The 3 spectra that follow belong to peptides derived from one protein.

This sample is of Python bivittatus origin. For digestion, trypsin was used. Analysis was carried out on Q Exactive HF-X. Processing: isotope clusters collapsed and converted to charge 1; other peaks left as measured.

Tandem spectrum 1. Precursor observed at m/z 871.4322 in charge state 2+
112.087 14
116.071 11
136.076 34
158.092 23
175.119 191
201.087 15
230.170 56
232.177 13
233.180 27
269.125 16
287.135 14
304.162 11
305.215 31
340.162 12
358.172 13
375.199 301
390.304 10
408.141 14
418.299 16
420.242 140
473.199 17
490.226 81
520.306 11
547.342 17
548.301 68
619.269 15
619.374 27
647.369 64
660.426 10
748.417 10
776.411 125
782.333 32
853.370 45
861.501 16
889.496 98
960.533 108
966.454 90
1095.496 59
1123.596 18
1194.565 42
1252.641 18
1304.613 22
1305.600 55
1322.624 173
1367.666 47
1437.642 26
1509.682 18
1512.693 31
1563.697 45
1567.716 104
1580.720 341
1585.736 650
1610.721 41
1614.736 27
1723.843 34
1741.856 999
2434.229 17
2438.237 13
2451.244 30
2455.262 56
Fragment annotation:
- 112.087: Imm-R-NH3
- 136.076: Imm-Y
- 158.092: y1-NH3
- 175.119: y1
- 201.087: internal AE
- 287.135: y2-NH3
- 304.162: y2
- 305.215: intact tag
- 358.172: y3-NH3
- 375.199: y3
- 408.141: internal YED
- 420.242: b1
- 473.199: y4-NH3
- 490.226: y4
- 520.306: a2
- 548.301: b2
- 619.269: y5
- 619.374: a3
- 647.369: b3
- 748.417: a4
- 776.411: b4
- 782.333: y6
- 853.370: y7
- 861.501: a5
- 889.496: b5
- 960.533: b6
- 966.454: y8
- 1095.496: y9
- 1123.596: b7
- 1194.565: y10
- 1252.641: b8
- 1304.613: y11-H2O
- 1305.600: y11-NH3
- 1322.624: y11
- 1367.666: b9
- 1741.856: precursor
Leading candidate: (+304.21)-DQVELAYEDAER
Confidence in the match: confident

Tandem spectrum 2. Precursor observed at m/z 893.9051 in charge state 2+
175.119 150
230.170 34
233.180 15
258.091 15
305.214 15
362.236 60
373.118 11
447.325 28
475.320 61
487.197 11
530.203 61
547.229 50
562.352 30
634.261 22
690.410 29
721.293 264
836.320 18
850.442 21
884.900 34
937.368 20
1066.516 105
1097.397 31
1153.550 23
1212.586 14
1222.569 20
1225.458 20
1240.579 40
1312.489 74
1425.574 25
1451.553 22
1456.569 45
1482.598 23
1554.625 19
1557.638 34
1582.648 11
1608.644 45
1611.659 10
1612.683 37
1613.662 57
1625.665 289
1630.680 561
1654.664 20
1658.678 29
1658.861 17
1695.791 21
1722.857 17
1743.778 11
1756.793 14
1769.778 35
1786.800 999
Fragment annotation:
- 175.119: y1
- 305.214: intact tag
- 362.236: b1
- 373.118: internal PC(+57.02)D
- 447.325: a2
- 475.320: b2
- 530.203: y4-NH3
- 547.229: y4
- 562.352: b3
- 634.261: y5
- 690.410: b4
- 721.293: y6
- 836.320: y7
- 850.442: b5
- 884.900: precursor-H2O++
- 937.368: y8
- 1066.516: b7
- 1097.397: y9
- 1153.550: b8
- 1212.586: a9
- 1222.569: b9-H2O
- 1225.458: y10
- 1240.579: b9
- 1312.489: y11
- 1425.574: y12
- 1612.683: b12
- 1786.800: precursor
Leading candidate: (+304.21)-GISQC(+57.02)TDSSPC(+57.02)DR
Confidence in the match: confident

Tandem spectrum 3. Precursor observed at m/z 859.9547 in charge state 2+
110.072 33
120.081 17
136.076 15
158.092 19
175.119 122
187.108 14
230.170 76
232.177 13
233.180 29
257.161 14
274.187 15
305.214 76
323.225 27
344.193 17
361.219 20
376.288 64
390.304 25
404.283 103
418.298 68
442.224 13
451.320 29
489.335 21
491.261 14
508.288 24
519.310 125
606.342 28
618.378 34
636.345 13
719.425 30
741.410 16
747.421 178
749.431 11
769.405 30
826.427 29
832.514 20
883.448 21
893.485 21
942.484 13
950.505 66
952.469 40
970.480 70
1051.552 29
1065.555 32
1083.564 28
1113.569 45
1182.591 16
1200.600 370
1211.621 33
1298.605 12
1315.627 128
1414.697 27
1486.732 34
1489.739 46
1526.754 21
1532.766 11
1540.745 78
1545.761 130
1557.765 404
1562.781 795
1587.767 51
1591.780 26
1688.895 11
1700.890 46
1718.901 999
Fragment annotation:
- 120.081: Imm-F
- 136.076: Imm-Y
- 158.092: y1-NH3
- 175.119: y1
- 257.161: y2-NH3
- 274.187: y2
- 305.214: intact tag
- 344.193: y3-NH3
- 361.219: y3
- 376.288: a1
- 404.283: b1
- 491.261: y4-NH3
- 508.288: y4
- 519.310: b2
- 606.342: b3
- 636.345: y5
- 741.410: a4
- 749.431: y6
- 769.405: b4
- 826.427: b5
- 883.448: b6
- 893.485: y8
- 942.484: a7
- 950.505: y9
- 952.469: b7-H2O
- 970.480: b7
- 1065.555: b8-H2O
- 1083.564: b8
- 1113.569: y10
- 1182.591: y11-H2O
- 1200.600: y11
- 1211.621: b9
- 1298.605: y12-NH3
- 1315.627: y12
- 1718.901: precursor
Leading candidate: (+304.21)-VDSYGGSLQFSVR
Confidence in the match: confident

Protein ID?
Basement membrane-specific heparan sulfate proteoglycan core protein (HSPG2, A0A9F5JAX4).